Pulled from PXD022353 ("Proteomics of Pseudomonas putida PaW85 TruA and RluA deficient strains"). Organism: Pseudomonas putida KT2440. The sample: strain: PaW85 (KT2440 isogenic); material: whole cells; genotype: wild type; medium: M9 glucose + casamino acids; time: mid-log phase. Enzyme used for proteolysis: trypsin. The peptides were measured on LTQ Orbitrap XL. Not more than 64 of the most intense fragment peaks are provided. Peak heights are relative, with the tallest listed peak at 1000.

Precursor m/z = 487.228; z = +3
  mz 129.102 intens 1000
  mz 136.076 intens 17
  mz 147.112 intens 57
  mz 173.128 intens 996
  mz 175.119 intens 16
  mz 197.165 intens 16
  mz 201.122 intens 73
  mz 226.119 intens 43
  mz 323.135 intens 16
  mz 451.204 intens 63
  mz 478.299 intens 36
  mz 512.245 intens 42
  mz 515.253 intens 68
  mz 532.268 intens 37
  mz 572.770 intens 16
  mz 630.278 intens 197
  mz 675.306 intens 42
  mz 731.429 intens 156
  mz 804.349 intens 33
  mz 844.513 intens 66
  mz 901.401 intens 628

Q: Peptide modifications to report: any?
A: No modifications to list.

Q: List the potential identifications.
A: SLDDKPEYSYSR
Estimated probability: 99%

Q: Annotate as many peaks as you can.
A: imm. Y = 136.076 | a2 = 173.128 | y1 = 175.119 | b2 = 201.122 | y7 2+ = 451.204 | y4 = 512.245 | y8 2+ = 515.253 | y9 2+ = 572.770 | y10 2+ = 630.278 | y5 = 675.306 | y6 = 804.349 | y7 = 901.401

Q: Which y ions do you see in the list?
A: y1, y4, y5, y6, y7, y8, y9 and y10.

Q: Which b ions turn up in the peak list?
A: b2.

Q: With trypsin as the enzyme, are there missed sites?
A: It has none.

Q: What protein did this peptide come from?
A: Cystathionine gamma-synthase (PP_4594, Q88E72), residues 44 to 55.